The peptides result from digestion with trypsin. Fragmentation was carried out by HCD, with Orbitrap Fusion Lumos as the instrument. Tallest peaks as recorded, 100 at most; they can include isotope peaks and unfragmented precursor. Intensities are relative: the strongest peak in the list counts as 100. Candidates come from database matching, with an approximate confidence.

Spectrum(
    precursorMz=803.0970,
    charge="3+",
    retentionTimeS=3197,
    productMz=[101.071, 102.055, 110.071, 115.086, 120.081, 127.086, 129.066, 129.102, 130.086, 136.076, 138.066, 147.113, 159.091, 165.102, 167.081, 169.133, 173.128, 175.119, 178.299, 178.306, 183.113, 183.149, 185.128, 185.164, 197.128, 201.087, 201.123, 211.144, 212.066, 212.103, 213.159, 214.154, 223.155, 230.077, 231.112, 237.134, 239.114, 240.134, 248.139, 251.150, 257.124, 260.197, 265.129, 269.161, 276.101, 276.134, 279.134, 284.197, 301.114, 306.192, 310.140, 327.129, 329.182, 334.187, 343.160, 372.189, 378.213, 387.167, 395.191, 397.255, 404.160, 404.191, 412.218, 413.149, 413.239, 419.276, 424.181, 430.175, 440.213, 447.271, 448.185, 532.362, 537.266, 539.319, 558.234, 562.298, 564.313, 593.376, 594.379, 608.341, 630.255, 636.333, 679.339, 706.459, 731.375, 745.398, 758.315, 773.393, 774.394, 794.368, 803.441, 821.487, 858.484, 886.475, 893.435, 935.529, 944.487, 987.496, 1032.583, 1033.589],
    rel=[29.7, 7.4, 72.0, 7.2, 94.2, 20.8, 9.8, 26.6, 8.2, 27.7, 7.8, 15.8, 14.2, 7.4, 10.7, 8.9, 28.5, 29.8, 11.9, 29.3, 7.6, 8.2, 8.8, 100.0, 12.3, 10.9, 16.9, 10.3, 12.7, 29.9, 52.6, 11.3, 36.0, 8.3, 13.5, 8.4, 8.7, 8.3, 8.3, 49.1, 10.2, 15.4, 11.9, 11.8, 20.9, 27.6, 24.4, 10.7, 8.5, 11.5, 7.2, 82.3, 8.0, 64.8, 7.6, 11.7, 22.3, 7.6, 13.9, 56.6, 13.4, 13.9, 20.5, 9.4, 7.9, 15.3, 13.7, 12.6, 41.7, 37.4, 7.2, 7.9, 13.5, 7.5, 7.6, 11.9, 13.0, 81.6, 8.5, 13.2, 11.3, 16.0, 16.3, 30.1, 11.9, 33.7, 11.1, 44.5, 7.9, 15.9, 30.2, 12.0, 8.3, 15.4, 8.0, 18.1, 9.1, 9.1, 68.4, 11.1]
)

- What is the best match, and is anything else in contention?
  VLAEK[+43.0058]M[+15.9949]QQFQIPNDLPVHIK, 90%

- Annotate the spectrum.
  101.071 Imm-Q, 102.055 Imm-E, 110.071 Imm-H, 120.081 Imm-F, 129.102 y1-18, 130.086 y1-17, 147.113 y1, 185.164 a2, 213.159 b2, 260.197 y2, 284.197 b3, 327.129 int. PND, 334.187 int. PVH, 343.160 int. NDL, 372.189 int. AEK[+43.0058], 397.255 y3, 404.160 int. M[+15.9949]QQ, 404.191 int. QQF, 413.239 b4, 430.175 int. EK[+43.0058]M[+15.9949]-18, 440.213 int. IPND, 447.271 int. LPVH, 448.185 int. EK[+43.0058]M[+15.9949], 537.266 int. PNDLP, 593.376 y5, 594.379 y5 13C, 636.333 int. PNDLPV, 706.459 y6, 731.375 b6, 821.487 y7, 935.529 y8, 987.496 b8, 1032.583 y9, 1033.589 y9 13C

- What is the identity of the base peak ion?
  The m/z 185.164 peak is a2, meaning the first 2 residues (VL), charge 1+, minus CO.

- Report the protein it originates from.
  Uncharacterized protein (O3P69_001610, A0AAW0V3E9), residues 48 to 67.

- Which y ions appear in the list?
  y1, y2, y3, y5, y6, y7, y8 and y9.